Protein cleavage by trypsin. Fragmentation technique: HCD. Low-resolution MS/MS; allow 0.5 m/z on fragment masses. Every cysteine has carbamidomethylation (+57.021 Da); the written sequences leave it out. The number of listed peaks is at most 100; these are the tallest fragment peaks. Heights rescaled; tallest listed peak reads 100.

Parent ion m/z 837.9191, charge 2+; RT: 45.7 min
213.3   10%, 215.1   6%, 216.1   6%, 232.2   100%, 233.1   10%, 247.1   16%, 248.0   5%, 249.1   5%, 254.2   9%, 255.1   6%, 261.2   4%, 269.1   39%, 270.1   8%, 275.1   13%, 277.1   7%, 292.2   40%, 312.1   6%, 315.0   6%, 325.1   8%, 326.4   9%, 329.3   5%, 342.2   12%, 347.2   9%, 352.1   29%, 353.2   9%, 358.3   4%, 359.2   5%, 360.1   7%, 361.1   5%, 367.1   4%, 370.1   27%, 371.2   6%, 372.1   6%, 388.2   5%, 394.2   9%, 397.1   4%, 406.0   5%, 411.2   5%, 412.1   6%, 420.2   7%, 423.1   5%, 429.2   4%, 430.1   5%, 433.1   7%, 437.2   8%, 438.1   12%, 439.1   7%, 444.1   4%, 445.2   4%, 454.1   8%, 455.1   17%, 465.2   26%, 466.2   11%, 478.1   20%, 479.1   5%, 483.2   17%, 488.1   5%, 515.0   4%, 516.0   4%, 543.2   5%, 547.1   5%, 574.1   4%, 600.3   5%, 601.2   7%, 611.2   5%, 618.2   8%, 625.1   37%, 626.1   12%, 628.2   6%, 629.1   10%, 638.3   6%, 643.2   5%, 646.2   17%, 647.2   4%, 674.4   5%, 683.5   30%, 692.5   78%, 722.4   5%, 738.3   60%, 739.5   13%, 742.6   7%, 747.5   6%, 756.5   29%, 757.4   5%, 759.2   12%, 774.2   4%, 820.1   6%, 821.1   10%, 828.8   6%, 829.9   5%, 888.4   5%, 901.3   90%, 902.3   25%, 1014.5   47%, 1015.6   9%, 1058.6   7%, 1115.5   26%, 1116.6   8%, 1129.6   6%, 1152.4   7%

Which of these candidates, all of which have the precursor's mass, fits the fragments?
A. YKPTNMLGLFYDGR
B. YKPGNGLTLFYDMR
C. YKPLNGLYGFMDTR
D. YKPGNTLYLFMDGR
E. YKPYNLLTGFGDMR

Candidate D. Matched b and y ion counts: 6 for A, 6 for B, 6 for C, 14 for D and 6 for E.

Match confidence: almost certain
Peak annotations:
y2: 232.2
y3: 347.2
y4: 478.1
y5: 625.1
y6: 738.3
y7: 901.3
y8: 1014.5
y9: 1115.5
y12++: 692.5
b2: 292.2
b7: 774.2
y2-NH3: 215.1
b2-NH3: 275.1
b4-NH3: 429.2
b5-NH3: 543.2
b6-H2O: 643.2
y13++ or b7-H2O: 756.5
y4 M+1: 479.1
y5 M+1: 626.1
y7 M+1: 902.3
y8 M+1: 1015.6
y9 M+1: 1116.6